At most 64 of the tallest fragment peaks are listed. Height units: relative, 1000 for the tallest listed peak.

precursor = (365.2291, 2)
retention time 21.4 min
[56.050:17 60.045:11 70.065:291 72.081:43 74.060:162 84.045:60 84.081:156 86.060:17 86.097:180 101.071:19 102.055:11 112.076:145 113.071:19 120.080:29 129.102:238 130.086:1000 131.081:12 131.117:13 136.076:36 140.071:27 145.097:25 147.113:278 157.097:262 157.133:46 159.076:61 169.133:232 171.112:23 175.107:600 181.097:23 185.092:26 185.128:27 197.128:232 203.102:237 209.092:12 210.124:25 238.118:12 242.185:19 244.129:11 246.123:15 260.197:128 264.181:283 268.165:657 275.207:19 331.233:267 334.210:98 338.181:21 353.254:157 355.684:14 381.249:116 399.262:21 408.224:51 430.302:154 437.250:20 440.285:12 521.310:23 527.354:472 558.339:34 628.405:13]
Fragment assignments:
| m/z | ion |
|---|---|
| 147.11 | y1 |
| 260.20 | y2 |
| 331.23 | y3 |
| 430.30 | y4 |
| 527.35 | y5 |
| 264.18 | y5 2+ |
| 628.41 | y6 |
| 203.10 | b2 |
| 129.10 | y1-H2O |
| 130.09 | y1-NH3 |
| 242.19 | y2-H2O |
| 185.09 | b2-H2O |
| 74.06 | a1 |
| 175.11 | a2 |
| 157.13 | AI-CO internal |
| 169.13 | PV-CO internal |
| 171.11 | VA internal |
| 185.13 | AI internal |
| 197.13 | PV internal |
| 268.17 | PVA internal |
| 381.25 | PVAI internal |
| 70.07 | P immonium |
| 72.08 | V immonium |
| 84.08 | K-NH3 immonium |
| 86.10 | L/I immonium |
Proposed peptides:
#1 TTPVAIK	almost certain
Mods: none
Molecular formula: C33H60N8O10
Error: +0.6 ppm
Explained intensity: 81%
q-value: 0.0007
Observed mass: 728.444 Da
Residues the ladder does not order: none

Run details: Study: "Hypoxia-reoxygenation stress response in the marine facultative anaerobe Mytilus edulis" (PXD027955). Sample origin: Mytilus edulis. Sample details: material: digestive gland mitochondria; extract: phosphoprotein enrichment; treatment: normoxic control. Proteins were proteolysed with trypsin. Instrument = Q Exactive.